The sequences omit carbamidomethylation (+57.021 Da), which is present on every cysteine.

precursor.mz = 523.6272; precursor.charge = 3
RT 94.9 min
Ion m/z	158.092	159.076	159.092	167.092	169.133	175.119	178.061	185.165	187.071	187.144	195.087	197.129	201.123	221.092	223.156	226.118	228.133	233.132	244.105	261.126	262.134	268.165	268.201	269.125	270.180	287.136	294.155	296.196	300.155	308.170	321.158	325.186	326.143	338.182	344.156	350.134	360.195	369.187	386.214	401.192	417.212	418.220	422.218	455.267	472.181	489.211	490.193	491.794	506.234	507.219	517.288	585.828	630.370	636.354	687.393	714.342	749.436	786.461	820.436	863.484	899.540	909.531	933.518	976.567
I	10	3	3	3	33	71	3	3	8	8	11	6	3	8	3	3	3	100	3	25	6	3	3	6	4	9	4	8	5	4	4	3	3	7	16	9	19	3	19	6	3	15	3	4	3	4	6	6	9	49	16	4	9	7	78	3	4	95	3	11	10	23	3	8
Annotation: 158.092 -> y1-NH3 | 159.076 -> a2 | 175.119 -> y1 | 187.071 -> b2 | 300.155 -> b3 | 369.187 -> y3-NH3 | 386.214 -> y3 | 585.828 -> y10²⁺ | 636.354 -> y5 | 749.436 -> y6 | 820.436 -> b8 | 863.484 -> y7 | 933.518 -> b9 | 976.567 -> y8
Top candidate: ADLVGHLNLIHPNR (prob. 99%)
Mods: none | Molecular formula: C69H113N23O19 | Calculated monoisotopic mass: 1567.8583 Da | Observed mass: 1567.860 Da | Stretches of unproven order: A1-D2, G5-H6, I10-H11, P12-N13

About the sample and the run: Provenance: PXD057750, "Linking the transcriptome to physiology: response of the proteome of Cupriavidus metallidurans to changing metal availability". The biological source of the sample is Cupriavidus metallidurans CH34. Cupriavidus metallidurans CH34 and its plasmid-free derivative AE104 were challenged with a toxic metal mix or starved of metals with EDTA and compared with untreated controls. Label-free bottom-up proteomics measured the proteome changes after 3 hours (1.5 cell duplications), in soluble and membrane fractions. The sample: medium: Tris-buffered mineral salt medium with sodium gluconate. Digestion of the proteins employed trypsin. The instrument was Orbitrap Exploris 480, and the fragmentation method was HCD.